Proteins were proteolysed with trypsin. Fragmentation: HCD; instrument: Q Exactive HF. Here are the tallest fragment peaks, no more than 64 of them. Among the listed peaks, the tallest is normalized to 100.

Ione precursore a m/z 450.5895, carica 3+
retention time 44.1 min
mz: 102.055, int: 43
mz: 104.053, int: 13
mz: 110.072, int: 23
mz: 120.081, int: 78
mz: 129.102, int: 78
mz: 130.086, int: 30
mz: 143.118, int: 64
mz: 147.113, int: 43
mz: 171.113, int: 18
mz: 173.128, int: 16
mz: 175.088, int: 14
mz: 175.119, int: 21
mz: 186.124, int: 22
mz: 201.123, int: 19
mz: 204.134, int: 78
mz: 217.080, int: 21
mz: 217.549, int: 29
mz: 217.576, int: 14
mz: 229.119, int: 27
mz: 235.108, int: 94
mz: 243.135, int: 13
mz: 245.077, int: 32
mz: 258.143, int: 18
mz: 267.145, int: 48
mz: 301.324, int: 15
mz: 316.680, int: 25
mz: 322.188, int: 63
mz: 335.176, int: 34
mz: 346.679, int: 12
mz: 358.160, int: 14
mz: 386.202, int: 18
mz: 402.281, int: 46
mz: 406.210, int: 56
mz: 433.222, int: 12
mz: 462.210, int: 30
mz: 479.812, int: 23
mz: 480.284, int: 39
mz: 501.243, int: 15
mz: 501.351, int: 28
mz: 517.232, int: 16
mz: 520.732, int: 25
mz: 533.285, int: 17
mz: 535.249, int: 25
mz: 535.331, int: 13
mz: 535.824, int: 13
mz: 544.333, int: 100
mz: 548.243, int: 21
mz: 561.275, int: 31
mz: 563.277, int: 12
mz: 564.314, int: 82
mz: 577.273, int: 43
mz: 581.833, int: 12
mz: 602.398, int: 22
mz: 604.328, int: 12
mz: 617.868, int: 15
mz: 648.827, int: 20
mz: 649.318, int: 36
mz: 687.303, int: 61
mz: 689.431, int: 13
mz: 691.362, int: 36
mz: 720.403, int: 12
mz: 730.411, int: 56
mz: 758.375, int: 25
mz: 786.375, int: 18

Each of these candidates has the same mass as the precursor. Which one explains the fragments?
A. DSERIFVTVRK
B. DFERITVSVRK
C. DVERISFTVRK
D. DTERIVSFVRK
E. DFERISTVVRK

Answer: E

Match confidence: very strong, 99%
Fragment ions: 102.055 immonium E, 120.081 immonium F, 129.102 y1-H2O, 130.086 y1-NH3, 147.113 y1, 235.108 a2, 402.281 y3, 433.222 int(FER), 479.812 y8++, 501.351 y4, 535.331 y9-H2O++, 535.824 y9-NH3++, 544.333 y9++, 548.243 b4, 602.398 y5, 617.868 y10++, 689.431 y6